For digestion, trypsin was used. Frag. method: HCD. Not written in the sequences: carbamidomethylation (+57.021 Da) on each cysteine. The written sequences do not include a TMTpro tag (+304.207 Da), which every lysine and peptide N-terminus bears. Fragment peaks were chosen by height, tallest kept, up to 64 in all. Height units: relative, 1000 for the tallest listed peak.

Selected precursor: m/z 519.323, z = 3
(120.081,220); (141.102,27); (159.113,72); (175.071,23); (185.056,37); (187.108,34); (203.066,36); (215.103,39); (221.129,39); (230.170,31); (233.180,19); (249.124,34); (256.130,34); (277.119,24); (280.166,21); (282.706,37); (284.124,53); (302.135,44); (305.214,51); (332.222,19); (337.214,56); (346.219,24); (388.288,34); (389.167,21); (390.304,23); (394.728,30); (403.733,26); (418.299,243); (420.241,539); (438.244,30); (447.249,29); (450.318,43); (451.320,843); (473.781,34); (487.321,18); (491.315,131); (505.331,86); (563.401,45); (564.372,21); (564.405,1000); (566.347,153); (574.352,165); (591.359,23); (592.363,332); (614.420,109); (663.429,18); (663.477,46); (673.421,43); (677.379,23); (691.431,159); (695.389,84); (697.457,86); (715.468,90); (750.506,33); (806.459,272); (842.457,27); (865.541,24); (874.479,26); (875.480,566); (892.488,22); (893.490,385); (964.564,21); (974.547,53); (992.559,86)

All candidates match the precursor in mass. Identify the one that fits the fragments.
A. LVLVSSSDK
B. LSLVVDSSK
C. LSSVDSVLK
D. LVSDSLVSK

Candidate C. Number of matched b and y ions: 3 for A, 4 for B, 12 for C and 4 for D.

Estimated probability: 99%
Labelled peaks: {"451.320": "y1 +K", "564.405": "y2 +L", "282.706": "y2^2", "663.477": "y3 +V", "750.506": "y4 +S", "418.299": "b1 +L", "505.331": "b2 +S", "592.363": "b3 +S", "691.431": "b4 +V", "806.459": "b5 +D", "893.490": "b6 +S", "992.559": "b7 +V", "487.321": "b2-H2O", "574.352": "b3-H2O", "673.421": "b4-H2O", "875.480": "b6-H2O", "974.547": "b7-H2O", "390.304": "a1", "564.372": "a3", "964.564": "a7", "159.113": "int. SV-CO", "175.071": "int. SS", "185.056": "int. DS-H2O", "187.108": "int. SV", "203.066": "int. DS", "215.103": "int. VD", "284.124": "int. SVD-H2O", "302.135": "int. SVD", "389.167": "int. SSVD", "305.214": "intact tag"}